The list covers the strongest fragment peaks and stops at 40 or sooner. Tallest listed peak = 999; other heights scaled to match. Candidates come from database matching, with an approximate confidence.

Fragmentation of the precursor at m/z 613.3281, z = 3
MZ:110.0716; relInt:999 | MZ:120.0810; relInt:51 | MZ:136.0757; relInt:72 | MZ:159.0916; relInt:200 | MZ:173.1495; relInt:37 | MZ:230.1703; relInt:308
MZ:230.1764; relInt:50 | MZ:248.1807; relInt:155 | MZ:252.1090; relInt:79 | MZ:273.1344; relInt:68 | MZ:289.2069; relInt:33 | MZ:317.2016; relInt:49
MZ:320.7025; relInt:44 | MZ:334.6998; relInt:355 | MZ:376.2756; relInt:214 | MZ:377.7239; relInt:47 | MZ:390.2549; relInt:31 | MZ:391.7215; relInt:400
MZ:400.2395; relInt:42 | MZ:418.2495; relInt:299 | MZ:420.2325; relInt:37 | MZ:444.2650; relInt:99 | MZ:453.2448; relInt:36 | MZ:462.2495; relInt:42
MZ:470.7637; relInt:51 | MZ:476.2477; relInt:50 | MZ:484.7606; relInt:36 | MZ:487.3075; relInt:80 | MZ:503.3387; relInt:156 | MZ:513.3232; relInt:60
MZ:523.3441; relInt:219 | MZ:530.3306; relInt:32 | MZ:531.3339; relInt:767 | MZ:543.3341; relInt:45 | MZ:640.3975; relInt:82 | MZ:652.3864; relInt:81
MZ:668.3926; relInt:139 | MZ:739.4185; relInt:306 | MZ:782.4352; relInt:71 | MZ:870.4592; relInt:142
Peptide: [TMT6plex]-STLHNWMSEFK[TMT6plex]
Confidence: confident
Also possible: none close
Monoisotopic mass: 1836.9598 Da | Intensity explained: 85% | Backbone bonds with an ion: 10 of 10 | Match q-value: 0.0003 | Taxon: Homo sapiens | Neutral mass: 1836.962 Da
Explained peaks: 376.2756 is y1, 523.3441 is y2, 652.3864 is y3, 739.4185 is y4, 870.4592 is y5, 317.2016 is b1, 418.2495 is b2, 531.3339 is b3, 668.3926 is b4, 334.6998 is b4^2, 782.4352 is b5, 391.7215 is b5^2, 484.7606 is b6^2, 400.2395 is b2-H2O, 513.3232 is b3-H2O, 476.2477 is b6-NH3^2, 289.2069 is a1, 390.2549 is a2, 503.3387 is a3, 640.3975 is a4, 252.1090 is int HN, 110.0716 is H immonium, 120.0810 is F immonium, 159.0916 is W immonium, 230.1703 is intact tag

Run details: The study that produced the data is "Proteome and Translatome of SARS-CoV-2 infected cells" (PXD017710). The sample was prepared from Homo sapiens. The sample: run type: fraction series; material: cells; fraction: 8. The peptides come from proteins digested with trypsin. MS instrument: Q Exactive HF | fragmentation: HCD.